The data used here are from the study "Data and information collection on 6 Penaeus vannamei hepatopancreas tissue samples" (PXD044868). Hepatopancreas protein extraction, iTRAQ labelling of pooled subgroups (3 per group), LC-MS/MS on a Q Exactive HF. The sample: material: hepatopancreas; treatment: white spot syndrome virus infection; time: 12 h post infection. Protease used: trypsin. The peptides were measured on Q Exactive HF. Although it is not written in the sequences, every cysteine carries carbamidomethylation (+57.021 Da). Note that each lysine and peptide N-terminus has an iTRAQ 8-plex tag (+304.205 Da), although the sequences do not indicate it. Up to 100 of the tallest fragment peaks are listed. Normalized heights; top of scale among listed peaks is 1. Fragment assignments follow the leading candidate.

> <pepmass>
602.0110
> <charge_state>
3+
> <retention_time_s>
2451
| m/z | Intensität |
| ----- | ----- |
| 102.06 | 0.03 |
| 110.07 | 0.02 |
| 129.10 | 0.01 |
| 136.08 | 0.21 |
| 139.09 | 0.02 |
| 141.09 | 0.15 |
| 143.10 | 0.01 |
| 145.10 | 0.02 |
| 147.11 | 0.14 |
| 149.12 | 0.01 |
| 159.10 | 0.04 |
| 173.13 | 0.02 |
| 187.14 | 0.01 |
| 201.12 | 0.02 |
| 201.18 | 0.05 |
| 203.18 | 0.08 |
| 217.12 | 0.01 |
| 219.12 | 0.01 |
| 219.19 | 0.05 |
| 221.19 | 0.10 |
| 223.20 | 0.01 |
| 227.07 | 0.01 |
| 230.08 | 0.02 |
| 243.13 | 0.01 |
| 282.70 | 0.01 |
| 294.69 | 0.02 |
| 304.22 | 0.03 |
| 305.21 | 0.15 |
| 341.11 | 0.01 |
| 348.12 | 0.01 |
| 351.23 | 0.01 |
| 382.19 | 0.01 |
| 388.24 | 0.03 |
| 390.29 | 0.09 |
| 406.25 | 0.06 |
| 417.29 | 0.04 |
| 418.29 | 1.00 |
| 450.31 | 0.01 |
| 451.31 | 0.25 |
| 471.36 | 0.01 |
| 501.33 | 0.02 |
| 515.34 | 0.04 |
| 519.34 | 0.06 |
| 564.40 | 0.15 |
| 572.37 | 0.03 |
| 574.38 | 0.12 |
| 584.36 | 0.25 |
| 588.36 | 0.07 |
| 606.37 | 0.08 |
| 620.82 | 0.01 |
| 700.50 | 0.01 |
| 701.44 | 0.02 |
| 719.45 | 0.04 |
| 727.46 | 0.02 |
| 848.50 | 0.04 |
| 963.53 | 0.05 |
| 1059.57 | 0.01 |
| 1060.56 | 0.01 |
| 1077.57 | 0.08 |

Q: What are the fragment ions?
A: {"451.31": "y1", "136.08": "Imm-Y", "564.40": "y2", "606.37": "b3", "1077.57": "b7", "588.36": "b3-H2O", "519.34": "b2", "406.25": "b1", "963.53": "b6", "719.45": "b4", "848.50": "b5", "102.06": "Imm-E", "701.44": "b4-H2O", "501.33": "b2-H2O", "727.46": "y3", "282.70": "y2^2+", "1059.57": "b7-H2O"}

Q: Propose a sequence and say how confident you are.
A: TISLEDNYLK
Assignment confidence: almost certain, 99%
Close rivals: nothing close

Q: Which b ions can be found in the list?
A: b1, b2, b3, b4, b5, b6 and b7.

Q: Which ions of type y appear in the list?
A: y1, y2 and y3.

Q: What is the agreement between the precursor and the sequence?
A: The calculated value is m/z 602.0153, and the resulting error is -7.1 ppm.